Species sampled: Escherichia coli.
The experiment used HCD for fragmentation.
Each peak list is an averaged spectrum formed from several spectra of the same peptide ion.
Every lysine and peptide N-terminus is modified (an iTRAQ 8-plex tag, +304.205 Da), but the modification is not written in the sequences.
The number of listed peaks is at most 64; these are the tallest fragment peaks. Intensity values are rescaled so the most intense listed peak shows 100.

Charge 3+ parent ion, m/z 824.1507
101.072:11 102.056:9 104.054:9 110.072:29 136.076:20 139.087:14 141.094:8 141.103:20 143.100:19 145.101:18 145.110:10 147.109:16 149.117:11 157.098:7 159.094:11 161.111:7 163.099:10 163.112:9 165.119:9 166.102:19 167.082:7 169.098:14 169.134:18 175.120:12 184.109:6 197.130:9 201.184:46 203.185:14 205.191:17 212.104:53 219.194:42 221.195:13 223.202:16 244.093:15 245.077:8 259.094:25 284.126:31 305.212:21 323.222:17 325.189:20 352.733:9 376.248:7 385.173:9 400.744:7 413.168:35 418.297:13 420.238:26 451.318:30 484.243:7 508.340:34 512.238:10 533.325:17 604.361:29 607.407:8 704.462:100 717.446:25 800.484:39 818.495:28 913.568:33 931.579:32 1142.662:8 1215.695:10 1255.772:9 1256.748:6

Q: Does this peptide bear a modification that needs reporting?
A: No, nothing to report.

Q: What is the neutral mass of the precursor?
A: Neutral mass: 2469.430 Da; formula: (m/z − 1.00728) × 3.

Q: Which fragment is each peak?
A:
451.32  y1
508.34  y2
607.41  y3
704.46  y4
352.73  y4²⁺
1215.70  y9
420.24  b1
533.33  b2
604.36  b3
717.45  b4
818.50  b5
931.58  b6
1142.66  b8
1255.77  b9
800.48  b5-H2O
913.57  b6-H2O
284.13  internal PAD
325.19  internal IPN
413.17  internal PADE
512.24  internal PADEV
102.06  imm(E)
305.21  whole tag

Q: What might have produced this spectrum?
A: DIALTIPNLPADEVPVGK, 0.99

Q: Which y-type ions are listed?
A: y1, y2, y3, y4 and y9.

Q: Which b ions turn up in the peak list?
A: b1, b2, b3, b4, b5, b6, b8 and b9.